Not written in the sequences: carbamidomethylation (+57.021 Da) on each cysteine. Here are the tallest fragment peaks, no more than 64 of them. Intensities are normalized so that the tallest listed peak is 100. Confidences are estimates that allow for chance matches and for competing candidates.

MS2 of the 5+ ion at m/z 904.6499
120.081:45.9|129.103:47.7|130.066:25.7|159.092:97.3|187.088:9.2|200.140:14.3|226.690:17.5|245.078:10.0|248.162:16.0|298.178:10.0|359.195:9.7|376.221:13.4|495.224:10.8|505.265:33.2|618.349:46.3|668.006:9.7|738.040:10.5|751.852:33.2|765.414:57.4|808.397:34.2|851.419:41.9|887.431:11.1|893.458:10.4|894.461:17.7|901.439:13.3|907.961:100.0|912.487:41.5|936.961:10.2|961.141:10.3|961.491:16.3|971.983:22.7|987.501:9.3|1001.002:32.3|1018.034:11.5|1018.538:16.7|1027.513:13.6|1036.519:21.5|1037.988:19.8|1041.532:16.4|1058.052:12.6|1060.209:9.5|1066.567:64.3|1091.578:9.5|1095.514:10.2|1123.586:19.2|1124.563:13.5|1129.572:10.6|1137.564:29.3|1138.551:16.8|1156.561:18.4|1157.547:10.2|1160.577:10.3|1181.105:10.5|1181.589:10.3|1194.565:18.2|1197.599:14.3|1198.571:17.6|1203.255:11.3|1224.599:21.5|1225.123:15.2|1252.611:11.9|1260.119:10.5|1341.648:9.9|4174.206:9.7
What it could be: {"AKPGPQDTVERPFYDLWASDNPLDRPLVGQDEFFLEQTK": "confident"}
Mods: none; Elemental formula: C205H304N52O64; Calculated monoisotopic mass: 4518.2132 Da; Precursor mass error: -0.0 ppm; Explained intensity: 71%; Source protein: Ribosome biogenesis protein NOP53 (NOP53, Q9NZM5); Location: 180-218; Residues the ladder does not order: A1-K2, P3-V9, E10-D15, D24-V28, G29-Q30, T38-K39
Explained peaks:
ion	m/z
imm(F)	120.081
y1-H2O	129.103
imm(W)	159.092
b2	200.140
DE internal	245.078
y2	248.162
y3-NH3	359.195
y3	376.221
PGPQD internal	495.224
y4	505.265
y5	618.349
y6	765.414
b15++	851.419
b9	894.461
b16++	907.961
y7	912.487
y16++	961.491
b17++	1001.002
y17++	1018.034
y17++ iso1	1018.538
b18-H2O++	1027.513
b18++	1036.519
y8	1041.532
y18-NH3++	1058.052
b28+++	1060.209
y18++	1066.567
y19++	1123.586
b20++	1137.564
y9-H2O	1138.551
y9	1156.561
y20++	1181.105
b21++	1194.565
b32+++	1203.255
y21++	1224.599
y22++	1260.119
y11	1341.648

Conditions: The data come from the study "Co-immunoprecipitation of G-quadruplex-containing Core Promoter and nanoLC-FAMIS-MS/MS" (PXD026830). The sample originates from Homo sapiens. The study asks how G-quadruplex structures in core promoter DNA influence transcription by identifying nuclear proteins that bind a biotin-labeled G4-forming core promoter DNA. Pull-downs with HEK293T nuclear extract were done with or without the G4-stabilizing ligand TMPyP4 (20 µM). Digest: trypsin. Peptides were fragmented with HCD and the spectra were recorded on Orbitrap Exploris 480.